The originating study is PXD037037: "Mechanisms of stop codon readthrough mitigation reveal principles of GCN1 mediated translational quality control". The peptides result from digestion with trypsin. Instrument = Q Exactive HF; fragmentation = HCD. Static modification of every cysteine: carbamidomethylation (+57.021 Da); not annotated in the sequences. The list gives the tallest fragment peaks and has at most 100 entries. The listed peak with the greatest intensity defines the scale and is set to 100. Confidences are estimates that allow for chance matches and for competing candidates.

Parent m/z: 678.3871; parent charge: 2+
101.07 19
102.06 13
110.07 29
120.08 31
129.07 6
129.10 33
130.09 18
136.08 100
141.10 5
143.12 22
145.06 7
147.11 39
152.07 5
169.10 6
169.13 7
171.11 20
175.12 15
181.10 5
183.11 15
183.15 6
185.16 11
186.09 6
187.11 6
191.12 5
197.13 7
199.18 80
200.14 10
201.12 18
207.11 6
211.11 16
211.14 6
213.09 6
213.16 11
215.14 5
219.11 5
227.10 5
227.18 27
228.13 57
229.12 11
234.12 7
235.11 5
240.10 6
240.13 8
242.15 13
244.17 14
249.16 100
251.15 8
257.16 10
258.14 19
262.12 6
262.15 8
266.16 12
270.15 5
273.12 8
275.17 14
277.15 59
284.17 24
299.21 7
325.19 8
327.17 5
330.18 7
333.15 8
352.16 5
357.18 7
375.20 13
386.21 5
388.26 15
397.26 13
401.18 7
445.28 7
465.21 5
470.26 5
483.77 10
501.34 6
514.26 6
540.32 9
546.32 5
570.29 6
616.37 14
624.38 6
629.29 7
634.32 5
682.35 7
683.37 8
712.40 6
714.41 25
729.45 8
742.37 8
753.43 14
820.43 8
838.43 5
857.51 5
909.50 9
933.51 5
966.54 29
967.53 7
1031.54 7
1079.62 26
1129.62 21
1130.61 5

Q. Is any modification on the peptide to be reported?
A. The answer is no.

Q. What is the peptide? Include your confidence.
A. YLLGGVEQVIHK
Match confidence: secure

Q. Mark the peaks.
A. y1 (147.11), y2 (284.17), y3 (397.26), y5 (624.38), y6 (753.43), y9 (966.54), y9 2+ (483.77), y10 (1079.62), b2 (277.15), y1-H2O (129.10), y1-NH3 (130.09), y2-H2O (266.16), a2 (249.16), int. LGG (228.13), int. VEQ (357.18), int. EQVI (470.26), Q immonium (101.07), E immonium (102.06), H immonium (110.07), Y immonium (136.08)
Probable second peptide in the scan: LISGQQIDILQK/2 at m/z 678.40, with b2 (227.18), y2 (275.17), y3 (388.26), y4 (501.34), y5 (616.37), y6 (729.45), y7 (857.51), y10 (1129.62)